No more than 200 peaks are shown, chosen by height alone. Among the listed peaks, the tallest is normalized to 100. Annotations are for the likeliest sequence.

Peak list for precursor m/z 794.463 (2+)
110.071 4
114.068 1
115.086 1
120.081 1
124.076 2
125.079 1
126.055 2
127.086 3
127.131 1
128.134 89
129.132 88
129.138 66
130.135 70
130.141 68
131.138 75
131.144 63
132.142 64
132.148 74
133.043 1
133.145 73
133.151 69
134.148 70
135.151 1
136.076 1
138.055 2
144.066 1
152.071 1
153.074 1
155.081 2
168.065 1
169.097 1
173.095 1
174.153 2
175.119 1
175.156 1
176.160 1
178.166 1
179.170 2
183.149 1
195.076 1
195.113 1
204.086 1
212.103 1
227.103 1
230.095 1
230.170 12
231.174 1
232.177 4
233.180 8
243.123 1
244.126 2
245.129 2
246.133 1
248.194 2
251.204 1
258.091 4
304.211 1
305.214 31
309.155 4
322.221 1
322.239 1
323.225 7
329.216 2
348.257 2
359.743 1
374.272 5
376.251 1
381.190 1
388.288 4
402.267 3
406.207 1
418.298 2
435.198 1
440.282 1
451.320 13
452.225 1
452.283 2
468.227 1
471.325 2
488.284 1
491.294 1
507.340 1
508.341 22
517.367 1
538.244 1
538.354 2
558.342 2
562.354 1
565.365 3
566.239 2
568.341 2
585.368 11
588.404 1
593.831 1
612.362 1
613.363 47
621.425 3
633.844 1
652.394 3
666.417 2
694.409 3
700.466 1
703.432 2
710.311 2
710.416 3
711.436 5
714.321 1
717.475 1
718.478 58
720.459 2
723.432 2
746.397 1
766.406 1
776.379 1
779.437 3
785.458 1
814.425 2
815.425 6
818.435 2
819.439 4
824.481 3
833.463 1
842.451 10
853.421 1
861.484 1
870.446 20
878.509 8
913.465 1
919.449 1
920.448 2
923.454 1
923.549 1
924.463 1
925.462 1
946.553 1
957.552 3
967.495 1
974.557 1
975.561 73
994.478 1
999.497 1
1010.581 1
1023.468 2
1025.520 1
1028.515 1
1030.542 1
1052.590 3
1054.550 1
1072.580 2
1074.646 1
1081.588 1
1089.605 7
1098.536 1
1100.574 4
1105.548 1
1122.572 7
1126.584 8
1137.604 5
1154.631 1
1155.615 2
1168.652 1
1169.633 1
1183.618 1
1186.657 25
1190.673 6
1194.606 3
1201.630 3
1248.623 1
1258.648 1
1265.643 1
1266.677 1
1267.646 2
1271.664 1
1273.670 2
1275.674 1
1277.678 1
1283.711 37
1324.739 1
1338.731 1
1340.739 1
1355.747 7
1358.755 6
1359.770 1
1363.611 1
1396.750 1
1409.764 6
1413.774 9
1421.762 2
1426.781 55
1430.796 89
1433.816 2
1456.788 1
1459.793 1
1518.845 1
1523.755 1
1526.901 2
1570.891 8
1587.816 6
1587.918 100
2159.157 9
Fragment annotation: y1+ 451.320, y2+ 508.341, y3+ 621.425, y4+ 718.478, y4++ 359.743, y5+ 878.509, y6+ 975.561, y6++ 488.284, y7+ 1089.605, y8+ 1186.657, y8++ 593.831, b1+ 402.267, b3+ 613.363, b4+ 710.416, b5+ 870.446, b6+ 967.495, b8+ 1137.604, y4-H2O+ 700.466, y5-NH3+ 861.484, y7-NH3+ 1072.580, y8-NH3+ 1169.633, b5-NH3+ 853.421, a1+ 374.272, a2+ 471.325, a3+ 585.368, a5+ 842.451, precursor-H2O++ 785.458, precursor+ 1587.918, int. PNP 309.155, int. PC[+57.0215]PL 468.227, int. PNPC[+57.0215]P 566.239, imm. C(cam) 133.043, tag ion 305.214, reporter 127.131, reporter 128.134, reporter 129.132, reporter 129.138, reporter 130.135, reporter 130.141, reporter 131.138, reporter 131.144, reporter 132.142, reporter 132.148, reporter 133.145, reporter 133.151, reporter 134.148, reporter 135.151
Possible sequences:
* [+304.2071]-PPNPC[+57.0215]PLGK[+304.2071]: 99%
Modifications: a TMTpro tag on the N-terminus, carbamidomethylation on C5 and a TMTpro tag on K9 | Molecular formula: C59[13C]14H120N14[15N]4O18S | Monoisotopic mass: 1586.9100 Da | Explained intensity: 73% | Cleavages seen: 8 of 8 | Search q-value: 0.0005 | Source protein: Neuroendocrine protein 7B2 (Scg5, P27682) | Taxon: Rattus norvegicus | Termini: one end was not made by the enzyme | Order taken from the database: none

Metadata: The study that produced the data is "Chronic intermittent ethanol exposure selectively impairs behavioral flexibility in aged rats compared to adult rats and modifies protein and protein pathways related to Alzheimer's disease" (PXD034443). The sample was obtained from Rattus norvegicus. Protein cleavage by trypsin. Instrument for these spectra: Q Exactive HF.